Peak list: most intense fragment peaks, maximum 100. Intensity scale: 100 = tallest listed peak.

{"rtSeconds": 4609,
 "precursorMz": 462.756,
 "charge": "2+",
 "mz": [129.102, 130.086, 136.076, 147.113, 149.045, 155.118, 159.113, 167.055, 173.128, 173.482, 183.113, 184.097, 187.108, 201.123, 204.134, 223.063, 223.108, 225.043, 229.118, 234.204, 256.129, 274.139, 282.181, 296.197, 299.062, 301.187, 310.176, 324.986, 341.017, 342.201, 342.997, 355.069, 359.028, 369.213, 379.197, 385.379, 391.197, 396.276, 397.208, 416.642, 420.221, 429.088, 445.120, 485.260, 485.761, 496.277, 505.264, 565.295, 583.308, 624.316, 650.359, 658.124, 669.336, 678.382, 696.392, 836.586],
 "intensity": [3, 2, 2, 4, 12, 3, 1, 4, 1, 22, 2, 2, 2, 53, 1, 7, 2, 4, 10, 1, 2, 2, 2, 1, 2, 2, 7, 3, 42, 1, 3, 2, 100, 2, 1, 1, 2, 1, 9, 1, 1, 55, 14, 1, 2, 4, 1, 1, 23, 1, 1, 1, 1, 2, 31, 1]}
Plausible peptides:
  DLLTATYK (98%)
Modifications: none
Chemical formula: C42H69N9O14
Calculated monoisotopic mass: 923.4964 Da
Matched intensity: 32%
Bonds covered: 4 of 7
Source protein: Uncharacterized protein (CHLRE_02g095055v5, A0A2K3E1K3)
Neutral mass: 923.497 Da
Order taken from the database: D1-L2, T4-T6
Fragment assignments:
  147.113 y1
  310.176 y2
  583.308 y5
  696.392 y6
  229.118 b2
  342.201 b3
  129.102 y1-H2O
  130.086 y1-NH3
  565.295 y5-H2O
  678.382 y6-H2O
  496.277 b5-H2O
  201.123 a2
  256.129 internal TAT-H2O
  274.139 internal TAT
  136.076 immonium Y

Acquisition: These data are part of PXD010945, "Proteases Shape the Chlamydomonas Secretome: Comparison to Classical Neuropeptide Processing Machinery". Sample: Chlamydomonas reinhardtii. Sample conditions: material: soluble secretome of mating gametes; extract: SDS-PAGE gel slice, tryptic digest. The sample was digested using trypsin. The spectra come from Orbitrap Fusion, and fragmentation was by HCD.